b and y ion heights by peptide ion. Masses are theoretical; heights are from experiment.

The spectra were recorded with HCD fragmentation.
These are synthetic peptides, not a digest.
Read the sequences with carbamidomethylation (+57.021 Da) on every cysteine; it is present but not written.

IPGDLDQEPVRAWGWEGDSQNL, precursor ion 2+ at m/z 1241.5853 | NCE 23
(211.144, 19.2) "b2"
(246.145, 6.1) "y2"
(374.203, 6.1) "y3"
(383.193, 8.3) "b4"
(461.235, 8.2) "y4"
(496.277, 8.3) "b5"
(611.304, 37.2) "b6"
(633.284, 18.6) "y6"
(739.362, 10.9) "b7"
(762.326, 17.2) "y7"
(868.405, 36.8) "b8"
(925.447, 7.8) "b16++"
(936.437, 5.5) "y16++"
(948.406, 13.4) "y8"
(1005.427, 25.5) "y9"
(1011.471, 43.9) "b18++"
(1050.493, 5.2) "y18++"
(1054.987, 6.7) "b19++"
(1064.526, 17.2) "b10"
(1119.016, 38.6) "b20++"
(1136.517, 9.3) "y20++"
(1176.038, 65.8) "b21++"
(1185.043, 100.0) "y21++"
(1191.506, 13.2) "y10"
(1220.627, 10.9) "b11"
(1262.544, 4.8) "y11"
(1291.664, 14.4) "b12"
(1418.645, 18.4) "y12"
(1477.743, 37.8) "b13"
(1534.765, 9.6) "b14"
(1614.766, 31.4) "y14"
(1720.844, 13.0) "b15"
(1743.808, 6.4) "y15"
(1849.887, 18.3) "b16"
(1871.867, 14.1) "y16"

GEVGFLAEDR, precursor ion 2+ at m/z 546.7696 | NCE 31
(175.119, 13.8) "y1"
(187.071, 43.9) "b2"
(286.140, 7.3) "b3"
(290.146, 10.7) "y2"
(302.158, 0.6) "y5++"
(343.161, 5.1) "b4"
(375.693, 2.9) "y6++"
(419.188, 9.1) "y3"
(453.738, 1.9) "y8++"
(490.226, 44.6) "y4"
(490.230, 44.6) "b5"
(518.259, 0.3) "y9++"
(603.310, 48.7) "y5"
(603.314, 48.7) "b6"
(674.351, 0.4) "b7"
(750.378, 26.3) "y6"
(807.400, 100.0) "y7"
(906.468, 24.4) "y8"

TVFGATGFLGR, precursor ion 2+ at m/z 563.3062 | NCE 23
(175.119, 4.4) "y1"
(201.123, 100.0) "b2"
(232.140, 7.6) "y2"
(345.224, 5.4) "y3"
(348.192, 15.1) "b3"
(405.213, 4.6) "b4"
(463.248, 35.6) "y9++"
(476.250, 7.0) "b5"
(492.293, 3.5) "y4"
(549.314, 22.7) "y5"
(577.298, 5.3) "b6"
(650.362, 25.9) "y6"
(721.399, 9.6) "y7"
(778.421, 33.0) "y8"
(925.489, 48.3) "y9"

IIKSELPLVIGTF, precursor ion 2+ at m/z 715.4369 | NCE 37
(166.086, 100.0) "y1"
(227.175, 16.0) "b2"
(267.134, 68.8) "y2"
(324.155, 11.9) "y3"
(342.718, 1.5) "b6++"
(355.270, 5.4) "b3"
(391.245, 32.7) "b7++"
(437.239, 8.9) "y4"
(442.302, 8.2) "b4"
(447.787, 3.8) "b8++"
(497.321, 2.5) "b9++"
(536.308, 2.2) "y5"
(571.345, 23.6) "b5"
(684.429, 40.2) "b6"
(746.445, 4.7) "y7"
(781.482, 13.2) "b7"
(894.566, 47.3) "b8"
(993.634, 32.1) "b9"
(1106.718, 1.5) "b10"
(1163.740, 1.2) "b11"
(1203.698, 1.7) "y11"

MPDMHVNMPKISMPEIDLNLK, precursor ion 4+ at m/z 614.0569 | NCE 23
(147.113, 10.4) "y1"
(356.151, 1.5) "b6++"
(358.221, 6.5) "y6++"
(374.240, 8.5) "y3"
(471.269, 64.9) "y8++"
(487.324, 15.3) "y4"
(504.899, 9.8) "b13+++"
(536.789, 1.9) "y9++"
(537.250, 8.4) "b14+++"
(580.264, 16.6) "b15+++"
(602.351, 40.0) "y5"
(614.667, 100.0) "y16+++"
(617.959, 2.0) "b16+++"
(660.353, 2.3) "y17+++"
(691.325, 9.1) "b12++"
(715.435, 39.6) "y6"
(742.376, 13.3) "y19+++"
(749.421, 5.7) "y13++"
(756.845, 40.6) "b13++"
(774.727, 81.9) "y20+++"
(844.477, 10.2) "y7"
(869.893, 34.4) "b15++"
(871.963, 2.7) "y15++"
(941.530, 23.0) "y8"

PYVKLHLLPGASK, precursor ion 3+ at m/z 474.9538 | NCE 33
(147.113, 36.5) "y1"
(230.132, 10.7) "y5++"
(234.145, 17.8) "y2"
(261.123, 29.0) "b2"
(305.182, 5.1) "y3"
(360.192, 7.7) "b3"
(362.203, 11.8) "y4"
(369.719, 10.3) "b6++"
(411.745, 15.9) "y8++"
(426.261, 17.8) "b7++"
(459.256, 100.0) "y5"
(468.287, 6.2) "y9++"
(482.803, 8.6) "b8++"
(532.335, 13.4) "y10++"
(572.340, 26.0) "y6"
(581.869, 27.9) "y11++"
(663.401, 28.6) "y12++"
(685.424, 14.0) "y7"
(738.430, 5.5) "b6"
(822.483, 14.9) "y8"
(851.514, 5.0) "b7"
(935.567, 8.0) "y9"
(964.598, 4.7) "b8"
(1063.662, 3.7) "y10"

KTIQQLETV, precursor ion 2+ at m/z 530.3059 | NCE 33
(118.086, 44.6) "y1"
(219.134, 100.0) "y2"
(230.150, 5.7) "b2"
(236.150, 2.6) "b4++"
(300.179, 8.9) "b5++"
(343.234, 8.3) "b3"
(348.177, 2.7) "y3"
(356.721, 1.4) "b6++"
(471.293, 13.0) "b4"
(471.766, 3.8) "b8++"
(599.351, 37.9) "b5"
(712.435, 35.1) "b6"
(841.478, 43.8) "b7"
(942.525, 15.2) "b8"

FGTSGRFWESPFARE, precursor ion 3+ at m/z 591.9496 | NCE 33
(148.060, 2.4) "y1"
(205.097, 28.9) "b2"
(261.637, 0.3) "y4++"
(304.162, 2.1) "y2"
(306.145, 4.7) "b3"
(310.164, 32.3) "y5++"
(353.680, 4.8) "y6++"
(375.199, 7.9) "y3"
(470.227, 0.6) "b8++"
(522.267, 18.4) "y4"
(534.749, 2.1) "b9++"
(578.265, 1.1) "b10++"
(606.299, 2.5) "b6"
(619.320, 47.2) "y5"
(662.825, 1.5) "y10++"
(691.336, 18.3) "y11++"
(706.352, 31.3) "y6"
(734.852, 43.7) "y12++"
(735.844, 5.5) "b13++"
(753.368, 1.9) "b7"
(785.376, 54.9) "y13++"
(813.887, 100.0) "y14++"
(813.894, 100.0) "b14++"
(835.394, 9.8) "y7"
(939.447, 3.2) "b8"
(1021.474, 2.5) "y8"
(1068.490, 3.6) "b9"
(1155.522, 2.1) "b10"
(1168.542, 3.0) "y9"